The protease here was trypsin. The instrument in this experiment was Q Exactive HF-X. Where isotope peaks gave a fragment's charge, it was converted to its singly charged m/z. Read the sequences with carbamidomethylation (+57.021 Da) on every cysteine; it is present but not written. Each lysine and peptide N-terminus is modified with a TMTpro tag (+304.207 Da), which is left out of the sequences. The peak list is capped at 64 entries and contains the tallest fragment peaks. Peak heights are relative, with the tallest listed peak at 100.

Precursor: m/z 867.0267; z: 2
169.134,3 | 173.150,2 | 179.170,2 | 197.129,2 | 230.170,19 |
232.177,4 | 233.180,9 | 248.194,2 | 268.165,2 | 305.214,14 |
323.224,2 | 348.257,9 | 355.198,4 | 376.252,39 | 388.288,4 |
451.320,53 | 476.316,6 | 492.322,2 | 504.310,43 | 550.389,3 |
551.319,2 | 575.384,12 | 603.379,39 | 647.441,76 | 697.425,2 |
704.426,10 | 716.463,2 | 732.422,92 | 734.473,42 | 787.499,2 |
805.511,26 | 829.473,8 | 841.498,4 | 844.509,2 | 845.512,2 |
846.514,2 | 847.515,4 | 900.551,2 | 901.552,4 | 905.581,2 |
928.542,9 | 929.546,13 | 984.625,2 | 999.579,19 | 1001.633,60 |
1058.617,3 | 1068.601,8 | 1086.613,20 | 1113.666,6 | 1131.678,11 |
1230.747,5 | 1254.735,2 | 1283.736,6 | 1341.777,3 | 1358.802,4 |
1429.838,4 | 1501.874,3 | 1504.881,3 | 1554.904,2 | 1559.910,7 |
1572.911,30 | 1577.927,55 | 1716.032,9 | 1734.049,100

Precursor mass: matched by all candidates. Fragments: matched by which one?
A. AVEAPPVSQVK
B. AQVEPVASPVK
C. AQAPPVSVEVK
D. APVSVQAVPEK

B fits best. Counting the matched b and y ions gives 3 for A, 14 for B, 4 for C and 3 for D.

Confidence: very strong
Peak identities: [(169.134, "int(PV-CO)"), (197.129, "int(PV)"), (268.165, "int(PVA)"), (305.214, "tag ion"), (348.257, "a1"), (355.198, "int(PVAS)"), (376.252, "b1"), (451.320, "y1"), (476.316, "a2"), (504.310, "b2"), (550.389, "y2"), (551.319, "int(PVASPV)"), (575.384, "a3"), (603.379, "b3"), (647.441, "y3"), (704.426, "a4"), (716.463, "y4-H2O"), (732.422, "b4"), (734.473, "y4"), (787.499, "y5-H2O"), (805.511, "y5"), (829.473, "b5"), (900.551, "a6"), (928.542, "b6"), (999.579, "b7"), (1001.633, "y7"), (1058.617, "a8"), (1068.601, "b8-H2O"), (1086.613, "b8")]